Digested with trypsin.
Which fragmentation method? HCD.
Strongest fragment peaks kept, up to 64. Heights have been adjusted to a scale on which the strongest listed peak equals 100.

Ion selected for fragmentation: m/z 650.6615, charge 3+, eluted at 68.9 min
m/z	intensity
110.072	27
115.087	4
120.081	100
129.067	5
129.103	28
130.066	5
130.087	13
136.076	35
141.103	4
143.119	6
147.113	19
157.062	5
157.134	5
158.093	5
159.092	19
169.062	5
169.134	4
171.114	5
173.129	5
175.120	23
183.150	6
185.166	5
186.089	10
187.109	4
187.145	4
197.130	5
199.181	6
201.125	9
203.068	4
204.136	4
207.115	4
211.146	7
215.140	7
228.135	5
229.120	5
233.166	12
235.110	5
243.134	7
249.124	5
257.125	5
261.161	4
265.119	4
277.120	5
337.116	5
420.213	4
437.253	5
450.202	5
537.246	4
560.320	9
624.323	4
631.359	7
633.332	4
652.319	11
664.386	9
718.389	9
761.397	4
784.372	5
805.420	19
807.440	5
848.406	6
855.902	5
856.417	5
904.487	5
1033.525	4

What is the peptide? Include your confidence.
GQAWVVFEEVSSASNALR
Estimated confidence: 0.99
Alternative assignments: -

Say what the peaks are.
120.081 = immonium F, 158.093 = a2, 159.092 = immonium W, 169.062 = b2-NH3, 175.120 = y1, 186.089 = b2, 257.125 = b3, 560.320 = y5, 624.323 = b6-NH3, 631.359 = y6, 718.389 = y7, 805.420 = y8, 904.487 = y9, 1033.525 = y10

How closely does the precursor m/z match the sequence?
-0.8 ppm, based on a calculated m/z of 650.6620.

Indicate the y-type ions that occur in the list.
y1, y5, y6, y7, y8, y9 and y10.

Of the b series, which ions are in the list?
b2 and b3.